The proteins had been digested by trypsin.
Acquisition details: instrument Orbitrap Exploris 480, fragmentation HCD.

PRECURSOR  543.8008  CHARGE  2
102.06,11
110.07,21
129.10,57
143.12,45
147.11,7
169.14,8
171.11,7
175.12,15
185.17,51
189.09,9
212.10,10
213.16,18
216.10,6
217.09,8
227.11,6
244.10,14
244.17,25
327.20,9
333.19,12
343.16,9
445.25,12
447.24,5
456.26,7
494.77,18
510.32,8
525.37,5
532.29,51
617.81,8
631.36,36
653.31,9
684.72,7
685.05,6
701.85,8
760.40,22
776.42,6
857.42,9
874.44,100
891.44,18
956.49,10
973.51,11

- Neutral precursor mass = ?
  Evaluating 2 × (m/z − 1.00728) gives 1085.587 Da.

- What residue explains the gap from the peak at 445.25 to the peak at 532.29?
  The gap amounts to 87.04; the matching residue is serine (S) at residue mass 87.03.

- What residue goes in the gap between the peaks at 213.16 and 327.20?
  The distance between the peaks is 114.04, which fits the residue mass of asparagine (N), 114.04.

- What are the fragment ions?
  175.12: y1+, 445.25: y4+, 532.29: y5+, 631.36: y6+, 760.40: y7+, 874.44: y8+, 973.51: y9+, 213.16: b2+, 327.20: b3+, 857.42: y8-NH3+, 956.49: y9-NH3+, 185.17: a2+, 216.10: internal NE-CO, 244.10: internal NE, 343.16: internal VNE, 102.06: Imm-E

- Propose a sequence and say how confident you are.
  IVNEVSGVNR
Match confidence: 99%